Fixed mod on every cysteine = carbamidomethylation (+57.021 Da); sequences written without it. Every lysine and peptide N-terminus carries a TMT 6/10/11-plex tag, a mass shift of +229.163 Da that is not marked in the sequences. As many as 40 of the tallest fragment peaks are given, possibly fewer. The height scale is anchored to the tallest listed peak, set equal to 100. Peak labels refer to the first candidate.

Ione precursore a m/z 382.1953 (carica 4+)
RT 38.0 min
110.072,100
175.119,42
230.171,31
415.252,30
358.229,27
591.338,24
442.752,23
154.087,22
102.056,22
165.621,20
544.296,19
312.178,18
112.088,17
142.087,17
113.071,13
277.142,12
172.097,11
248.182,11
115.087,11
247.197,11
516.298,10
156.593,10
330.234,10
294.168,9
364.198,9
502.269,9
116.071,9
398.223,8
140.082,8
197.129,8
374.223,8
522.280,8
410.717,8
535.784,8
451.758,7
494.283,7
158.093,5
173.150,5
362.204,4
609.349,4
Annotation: 175.119 y1 | 312.178 y2 | 156.593 y2(2+) | 358.229 b1 | 415.252 b2 | 544.296 b3 | 158.093 y1-NH3 | 294.168 y2-H2O | 494.283 y4-H3PO4 | 591.338 y5-H3PO4 | 374.223 y6-H3PO4(2+) | 442.752 y7-H3PO4(2+) | 535.784 y9-H3PO4(2+) | 398.223 b2-NH3 | 410.717 b5-NH3(2+) | 502.269 b7-H3PO4(2+) | 330.234 a1 | 516.298 a3 | 102.056 imm E | 110.072 imm H | 112.088 imm R-NH3 | 230.171 cleaved tag
Match: QGEHRPS(ph)LHR
Match probability: 0.99
Not ruled out: -
Elemental formula: C58[13C]4H102N22[15N]O20P | Precursor error: +0.5 ppm | Share of listed intensity explained: 70% | Bond coverage: 5 of 9 | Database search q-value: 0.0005 | Neutral mass: 1524.752 Da | Residues the ladder does not order: H4-L8

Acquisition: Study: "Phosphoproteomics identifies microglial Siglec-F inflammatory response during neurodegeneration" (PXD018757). Organism(s): Mus musculus. Phosphoproteomics of mouse models of neurodegeneration (CK-p25, 5XFAD, Tau P301S) in hippocampus and cortex, compared with wild-type or control mice. TMT-multiplexed peptides were enriched for phosphotyrosine, MAPK/CDK substrate motifs or global phosphopeptides. Experimental condition: method: TMT labelled, phosphopeptide enrichment, LC-MS/MS. Protease used: trypsin. Fragmentation type: HCD.